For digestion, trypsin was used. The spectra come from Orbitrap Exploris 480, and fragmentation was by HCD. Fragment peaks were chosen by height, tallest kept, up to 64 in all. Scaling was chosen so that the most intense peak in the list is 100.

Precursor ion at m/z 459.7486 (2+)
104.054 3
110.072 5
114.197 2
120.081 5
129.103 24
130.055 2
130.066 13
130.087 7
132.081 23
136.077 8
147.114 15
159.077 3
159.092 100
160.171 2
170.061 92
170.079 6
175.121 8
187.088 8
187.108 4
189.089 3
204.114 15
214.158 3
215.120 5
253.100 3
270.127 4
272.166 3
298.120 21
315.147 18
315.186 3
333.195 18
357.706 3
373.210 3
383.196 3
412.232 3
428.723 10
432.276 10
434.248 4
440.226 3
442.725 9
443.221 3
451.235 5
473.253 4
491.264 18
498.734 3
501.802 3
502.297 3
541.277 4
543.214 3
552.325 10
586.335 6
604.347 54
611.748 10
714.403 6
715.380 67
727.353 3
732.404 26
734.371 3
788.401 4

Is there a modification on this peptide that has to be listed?
No reportable modification.

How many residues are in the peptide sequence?
7 residues long.

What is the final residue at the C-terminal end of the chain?
Residue: lysine (K).

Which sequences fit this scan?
{"WQLGTWK": "secure"}

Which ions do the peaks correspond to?
147.11 is y1, 333.20 is y2, 434.25 is y3, 491.26 is y4, 604.35 is y5, 732.40 is y6, 315.15 is b2, 129.10 is y1-H2O, 130.09 is y1-NH3, 315.19 is y2-H2O, 473.25 is y4-H2O, 586.34 is y5-H2O, 714.40 is y6-H2O, 715.38 is y6-NH3, 357.71 is y6-H2O 2+, 298.12 is b2-NH3, 451.24 is parent-NH3 2+, 159.08 is internal GT, 159.09 is immonium W

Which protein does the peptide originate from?
Cytochrome-c oxidase (DEACI_0711, A0A8S0WEF1), residues 410 to 416.

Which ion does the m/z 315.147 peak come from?
The ion b2 accounts for m/z 315.147: the first 2 residues (WQ), charge 1+.

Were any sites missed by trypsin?
The peptide contains none.

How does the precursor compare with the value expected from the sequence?
Calculated m/z 459.7452 implies an error of +7.3 ppm.